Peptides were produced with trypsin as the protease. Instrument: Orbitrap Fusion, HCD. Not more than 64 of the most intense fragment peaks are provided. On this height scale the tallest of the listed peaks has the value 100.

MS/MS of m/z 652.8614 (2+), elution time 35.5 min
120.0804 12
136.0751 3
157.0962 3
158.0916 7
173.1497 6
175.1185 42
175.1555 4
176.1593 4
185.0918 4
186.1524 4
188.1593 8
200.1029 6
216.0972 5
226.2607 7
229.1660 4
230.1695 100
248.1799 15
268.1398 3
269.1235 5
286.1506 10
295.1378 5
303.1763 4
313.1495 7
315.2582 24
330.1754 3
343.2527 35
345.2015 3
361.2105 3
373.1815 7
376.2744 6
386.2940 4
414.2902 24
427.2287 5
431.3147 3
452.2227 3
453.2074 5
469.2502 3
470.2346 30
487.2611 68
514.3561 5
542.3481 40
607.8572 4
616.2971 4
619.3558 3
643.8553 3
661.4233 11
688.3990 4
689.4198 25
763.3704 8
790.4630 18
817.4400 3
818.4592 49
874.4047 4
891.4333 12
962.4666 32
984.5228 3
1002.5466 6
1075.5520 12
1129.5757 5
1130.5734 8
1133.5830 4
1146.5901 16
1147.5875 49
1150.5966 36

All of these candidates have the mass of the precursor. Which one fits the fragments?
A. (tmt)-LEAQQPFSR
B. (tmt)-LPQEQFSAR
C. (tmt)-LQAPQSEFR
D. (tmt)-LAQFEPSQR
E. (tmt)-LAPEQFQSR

Which one? D, (tmt)-LAQFEPSQR.

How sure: very high
Peak labels: 120.0804 = imm. F; 157.0962 = internal PS-CO; 158.0916 = y1-NH3+; 175.1185 = y1+; 185.0918 = internal PS; 200.1029 = internal AQ; 216.0972 = internal SQ; 230.1695 = tag ion; 286.1506 = y2-NH3+; 295.1378 = internal PSQ-H2O; 303.1763 = y2+; 313.1495 = internal PSQ; 315.2582 = a1+; 343.2527 = b1+; 373.1815 = y3-NH3+; 386.2940 = a2+; 414.2902 = b2+; 469.2502 = y4-H2O+; 470.2346 = y4-NH3+; 487.2611 = y4+; 514.3561 = a3+; 542.3481 = b3+; 616.2971 = y5+; 643.8553 = parent-H2O++; 661.4233 = a4+; 689.4198 = b4+; 763.3704 = y6+; 790.4630 = a5+; 818.4592 = b5+; 874.4047 = y7-NH3+; 891.4333 = y7+; 962.4666 = y8+; 1002.5466 = b7+